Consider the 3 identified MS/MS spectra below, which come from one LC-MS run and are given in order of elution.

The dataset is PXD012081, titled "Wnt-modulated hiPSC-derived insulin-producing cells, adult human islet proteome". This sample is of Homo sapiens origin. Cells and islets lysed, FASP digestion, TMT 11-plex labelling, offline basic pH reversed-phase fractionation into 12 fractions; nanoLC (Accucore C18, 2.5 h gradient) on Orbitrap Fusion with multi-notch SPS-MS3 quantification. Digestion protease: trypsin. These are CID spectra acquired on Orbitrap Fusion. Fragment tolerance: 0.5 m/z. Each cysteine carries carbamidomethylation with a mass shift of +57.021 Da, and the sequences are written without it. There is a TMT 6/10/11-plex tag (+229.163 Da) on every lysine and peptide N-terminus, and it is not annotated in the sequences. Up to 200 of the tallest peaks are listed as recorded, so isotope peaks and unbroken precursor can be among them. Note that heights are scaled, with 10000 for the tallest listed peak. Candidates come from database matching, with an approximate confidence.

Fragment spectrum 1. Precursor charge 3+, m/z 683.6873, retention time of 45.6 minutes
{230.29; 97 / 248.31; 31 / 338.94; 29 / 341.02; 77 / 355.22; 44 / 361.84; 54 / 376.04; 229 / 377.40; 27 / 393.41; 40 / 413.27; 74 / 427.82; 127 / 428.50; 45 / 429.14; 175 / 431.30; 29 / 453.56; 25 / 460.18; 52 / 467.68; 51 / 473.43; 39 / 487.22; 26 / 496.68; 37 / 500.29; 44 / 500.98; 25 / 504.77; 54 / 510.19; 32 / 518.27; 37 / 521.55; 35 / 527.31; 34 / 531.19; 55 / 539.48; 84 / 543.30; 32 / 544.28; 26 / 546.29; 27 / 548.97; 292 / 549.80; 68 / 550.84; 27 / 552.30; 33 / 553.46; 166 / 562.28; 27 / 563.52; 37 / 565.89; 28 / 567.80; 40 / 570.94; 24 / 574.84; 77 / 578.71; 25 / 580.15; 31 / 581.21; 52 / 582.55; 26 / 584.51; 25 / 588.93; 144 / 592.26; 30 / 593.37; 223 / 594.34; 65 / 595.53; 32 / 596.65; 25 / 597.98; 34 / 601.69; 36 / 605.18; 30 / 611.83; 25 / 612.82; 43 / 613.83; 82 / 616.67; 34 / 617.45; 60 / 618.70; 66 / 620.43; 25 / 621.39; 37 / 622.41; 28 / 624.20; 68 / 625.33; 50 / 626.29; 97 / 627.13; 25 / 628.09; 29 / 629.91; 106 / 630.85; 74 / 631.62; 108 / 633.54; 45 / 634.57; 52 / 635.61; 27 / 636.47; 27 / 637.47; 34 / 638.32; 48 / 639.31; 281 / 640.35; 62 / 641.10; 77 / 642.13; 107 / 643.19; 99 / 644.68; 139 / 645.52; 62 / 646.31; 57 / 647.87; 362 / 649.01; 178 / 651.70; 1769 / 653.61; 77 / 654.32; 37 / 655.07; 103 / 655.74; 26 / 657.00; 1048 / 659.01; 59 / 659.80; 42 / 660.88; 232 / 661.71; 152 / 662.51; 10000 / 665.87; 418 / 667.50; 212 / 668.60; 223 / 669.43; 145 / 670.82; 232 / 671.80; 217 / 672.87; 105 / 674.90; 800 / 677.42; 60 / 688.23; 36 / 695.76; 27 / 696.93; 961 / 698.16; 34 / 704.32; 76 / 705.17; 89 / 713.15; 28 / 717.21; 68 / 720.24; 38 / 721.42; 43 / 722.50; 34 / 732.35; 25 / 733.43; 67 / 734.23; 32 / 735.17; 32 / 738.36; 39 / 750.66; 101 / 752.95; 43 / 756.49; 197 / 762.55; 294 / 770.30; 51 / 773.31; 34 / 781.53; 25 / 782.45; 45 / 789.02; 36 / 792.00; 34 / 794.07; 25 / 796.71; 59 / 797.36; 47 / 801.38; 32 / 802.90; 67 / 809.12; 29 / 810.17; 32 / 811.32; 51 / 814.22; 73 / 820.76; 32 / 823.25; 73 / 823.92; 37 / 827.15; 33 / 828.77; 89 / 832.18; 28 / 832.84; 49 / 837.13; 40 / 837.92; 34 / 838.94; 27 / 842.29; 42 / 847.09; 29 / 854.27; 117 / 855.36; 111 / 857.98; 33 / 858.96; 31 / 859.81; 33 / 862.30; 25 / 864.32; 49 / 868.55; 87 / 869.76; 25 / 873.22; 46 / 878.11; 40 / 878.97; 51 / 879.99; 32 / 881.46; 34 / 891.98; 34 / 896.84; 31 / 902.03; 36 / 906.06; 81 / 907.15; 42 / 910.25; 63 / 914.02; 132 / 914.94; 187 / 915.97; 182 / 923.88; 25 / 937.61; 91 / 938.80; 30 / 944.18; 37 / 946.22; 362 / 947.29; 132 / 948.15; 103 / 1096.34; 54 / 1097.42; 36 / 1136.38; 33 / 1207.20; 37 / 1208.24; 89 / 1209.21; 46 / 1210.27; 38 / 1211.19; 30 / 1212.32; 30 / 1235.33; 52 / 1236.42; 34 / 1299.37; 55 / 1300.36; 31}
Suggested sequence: YKPSGNATDM(+15.99)STFR (prob. 0.90)
PTMs: oxidation on M10 | Precursor error: -0.1 ppm | Stretches of unproven order: Y1-K2, P3-D9, M10-R14
What each peak is: 376.04 (b2^2), 657.00 (y5), 696.93 (b9^2)

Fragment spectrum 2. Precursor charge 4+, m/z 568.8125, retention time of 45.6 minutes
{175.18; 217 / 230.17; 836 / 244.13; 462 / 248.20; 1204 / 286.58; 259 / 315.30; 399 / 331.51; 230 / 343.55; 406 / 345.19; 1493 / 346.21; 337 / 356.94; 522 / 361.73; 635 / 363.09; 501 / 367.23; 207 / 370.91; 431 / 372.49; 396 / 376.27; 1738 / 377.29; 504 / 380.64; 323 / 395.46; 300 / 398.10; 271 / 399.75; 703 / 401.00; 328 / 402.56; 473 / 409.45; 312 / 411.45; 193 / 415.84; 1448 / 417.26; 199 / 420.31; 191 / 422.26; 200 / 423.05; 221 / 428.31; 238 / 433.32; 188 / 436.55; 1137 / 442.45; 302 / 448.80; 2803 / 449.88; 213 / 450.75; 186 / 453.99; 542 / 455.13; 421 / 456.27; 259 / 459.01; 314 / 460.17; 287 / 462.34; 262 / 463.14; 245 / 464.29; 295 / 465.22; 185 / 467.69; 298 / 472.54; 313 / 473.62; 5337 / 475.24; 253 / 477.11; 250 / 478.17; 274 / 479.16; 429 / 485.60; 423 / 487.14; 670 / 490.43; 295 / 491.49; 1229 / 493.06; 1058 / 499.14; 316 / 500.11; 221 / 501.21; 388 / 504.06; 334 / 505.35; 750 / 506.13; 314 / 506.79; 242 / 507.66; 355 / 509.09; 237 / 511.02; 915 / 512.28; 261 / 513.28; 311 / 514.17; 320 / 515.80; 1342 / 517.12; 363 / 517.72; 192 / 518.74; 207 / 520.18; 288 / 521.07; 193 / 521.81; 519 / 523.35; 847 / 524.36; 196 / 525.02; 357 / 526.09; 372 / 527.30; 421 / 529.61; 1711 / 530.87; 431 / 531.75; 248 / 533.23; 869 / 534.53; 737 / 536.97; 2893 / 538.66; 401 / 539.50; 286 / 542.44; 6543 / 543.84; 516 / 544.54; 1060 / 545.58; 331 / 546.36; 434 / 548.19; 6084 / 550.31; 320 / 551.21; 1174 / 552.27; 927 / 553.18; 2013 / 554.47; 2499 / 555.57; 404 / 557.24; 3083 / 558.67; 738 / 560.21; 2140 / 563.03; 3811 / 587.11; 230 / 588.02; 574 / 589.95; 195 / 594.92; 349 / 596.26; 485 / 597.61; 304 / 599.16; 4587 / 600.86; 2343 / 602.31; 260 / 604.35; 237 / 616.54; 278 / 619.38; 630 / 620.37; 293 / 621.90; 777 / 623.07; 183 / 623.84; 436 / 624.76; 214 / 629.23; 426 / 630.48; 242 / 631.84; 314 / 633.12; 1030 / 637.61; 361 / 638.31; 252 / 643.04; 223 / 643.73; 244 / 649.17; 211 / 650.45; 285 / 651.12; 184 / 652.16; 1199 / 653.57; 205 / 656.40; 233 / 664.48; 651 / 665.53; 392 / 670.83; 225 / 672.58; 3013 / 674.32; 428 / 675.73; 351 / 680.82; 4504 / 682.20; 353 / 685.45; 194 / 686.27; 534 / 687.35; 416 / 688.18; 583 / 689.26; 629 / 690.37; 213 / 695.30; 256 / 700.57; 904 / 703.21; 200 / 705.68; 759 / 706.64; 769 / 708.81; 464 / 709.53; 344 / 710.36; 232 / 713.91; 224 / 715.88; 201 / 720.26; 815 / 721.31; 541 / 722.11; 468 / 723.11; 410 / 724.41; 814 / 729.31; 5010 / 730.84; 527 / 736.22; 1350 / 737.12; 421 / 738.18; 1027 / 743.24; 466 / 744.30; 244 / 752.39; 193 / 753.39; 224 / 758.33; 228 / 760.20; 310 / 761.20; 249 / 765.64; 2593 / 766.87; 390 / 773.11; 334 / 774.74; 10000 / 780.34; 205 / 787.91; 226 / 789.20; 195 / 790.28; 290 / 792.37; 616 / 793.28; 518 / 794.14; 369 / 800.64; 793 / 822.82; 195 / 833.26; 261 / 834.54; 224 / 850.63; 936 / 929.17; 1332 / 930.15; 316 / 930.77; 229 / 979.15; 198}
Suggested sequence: DQVGGGGEFGGHDKPK (prob. 0.99)
PTMs: only the fixed ones | Precursor error: -0.3 ppm | Stretches of unproven order: Q2-G6, G7-E8, G10-D13, K14-P15
What each peak is: 345.19 (b1), 376.27 (y1), 377.29 (y1 isotope), 415.84 (y3^2), 448.80 (y8^3), 473.62 (y2 or y4^2), 599.16 (y7^2), 600.86 (y14^3 or b14^3), 633.12 (b15^3), 672.58 (y8^2), 765.64 (y10^2)

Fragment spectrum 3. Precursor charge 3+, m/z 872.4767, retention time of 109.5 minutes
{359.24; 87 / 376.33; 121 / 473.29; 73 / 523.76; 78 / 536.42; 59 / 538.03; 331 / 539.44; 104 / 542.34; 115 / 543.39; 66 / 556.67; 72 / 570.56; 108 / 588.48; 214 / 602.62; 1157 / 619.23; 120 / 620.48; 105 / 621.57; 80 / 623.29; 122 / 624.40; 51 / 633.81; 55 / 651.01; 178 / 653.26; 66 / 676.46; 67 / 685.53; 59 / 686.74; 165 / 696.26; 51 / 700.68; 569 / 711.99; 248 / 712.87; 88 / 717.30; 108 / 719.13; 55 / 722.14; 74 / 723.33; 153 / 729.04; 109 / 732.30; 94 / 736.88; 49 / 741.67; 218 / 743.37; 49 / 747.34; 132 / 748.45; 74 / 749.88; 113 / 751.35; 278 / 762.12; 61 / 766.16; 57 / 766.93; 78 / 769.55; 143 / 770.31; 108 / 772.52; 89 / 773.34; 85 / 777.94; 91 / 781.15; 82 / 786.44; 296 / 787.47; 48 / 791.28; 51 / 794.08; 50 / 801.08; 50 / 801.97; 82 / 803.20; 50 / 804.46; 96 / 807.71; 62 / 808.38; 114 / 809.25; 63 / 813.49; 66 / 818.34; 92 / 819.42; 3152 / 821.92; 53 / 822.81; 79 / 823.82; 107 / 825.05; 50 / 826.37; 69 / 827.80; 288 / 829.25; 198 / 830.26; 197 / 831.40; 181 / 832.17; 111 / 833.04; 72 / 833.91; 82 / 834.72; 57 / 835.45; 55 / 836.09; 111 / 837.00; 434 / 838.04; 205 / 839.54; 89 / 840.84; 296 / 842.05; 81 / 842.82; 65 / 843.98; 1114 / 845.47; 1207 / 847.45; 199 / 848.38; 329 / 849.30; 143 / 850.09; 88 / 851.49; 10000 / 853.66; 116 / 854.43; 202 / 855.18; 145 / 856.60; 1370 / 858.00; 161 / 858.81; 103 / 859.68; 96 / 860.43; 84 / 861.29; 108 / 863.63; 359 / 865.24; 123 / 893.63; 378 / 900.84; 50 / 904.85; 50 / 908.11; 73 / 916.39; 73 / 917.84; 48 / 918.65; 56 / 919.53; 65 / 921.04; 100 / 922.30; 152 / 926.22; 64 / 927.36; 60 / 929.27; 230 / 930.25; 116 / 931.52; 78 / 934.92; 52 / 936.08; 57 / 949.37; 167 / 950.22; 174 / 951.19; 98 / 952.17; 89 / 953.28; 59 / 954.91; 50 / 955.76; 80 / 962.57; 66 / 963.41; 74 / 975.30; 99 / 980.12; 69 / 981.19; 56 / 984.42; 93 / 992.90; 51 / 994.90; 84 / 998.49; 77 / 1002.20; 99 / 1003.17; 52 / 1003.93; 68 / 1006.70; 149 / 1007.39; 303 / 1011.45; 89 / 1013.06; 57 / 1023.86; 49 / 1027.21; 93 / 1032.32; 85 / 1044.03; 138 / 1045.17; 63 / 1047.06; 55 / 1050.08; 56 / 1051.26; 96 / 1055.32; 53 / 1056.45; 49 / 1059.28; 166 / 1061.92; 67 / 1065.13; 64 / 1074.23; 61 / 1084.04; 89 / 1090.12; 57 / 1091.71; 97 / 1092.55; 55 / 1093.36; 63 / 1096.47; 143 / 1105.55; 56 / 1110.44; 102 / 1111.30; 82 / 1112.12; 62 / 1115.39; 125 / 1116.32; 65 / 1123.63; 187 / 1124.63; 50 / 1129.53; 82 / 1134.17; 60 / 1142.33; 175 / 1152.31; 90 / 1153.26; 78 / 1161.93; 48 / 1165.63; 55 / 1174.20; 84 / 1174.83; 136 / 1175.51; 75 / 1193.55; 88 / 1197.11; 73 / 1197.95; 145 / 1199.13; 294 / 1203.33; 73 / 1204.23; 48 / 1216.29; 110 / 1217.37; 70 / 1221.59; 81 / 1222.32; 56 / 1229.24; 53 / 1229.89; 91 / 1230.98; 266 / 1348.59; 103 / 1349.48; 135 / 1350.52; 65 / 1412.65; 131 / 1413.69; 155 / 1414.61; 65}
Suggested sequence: EAGTKEEPVTADVINPM(+15.99)ALR (prob. 0.99)
PTMs: oxidation on M17 | Precursor error: +1.6 ppm | Stretches of unproven order: E1-T4, K5-E6, P8-V9, I14-N15, P16-R20
What each peak is: 538.03 (b6^2), 588.48 (b4), 602.62 (b7^2), 700.68 (b9^2), 751.35 (b10^2), 786.44 (b11^2), 843.98 (b12^2), 893.63 (b13^2), 1007.39 (b15^2)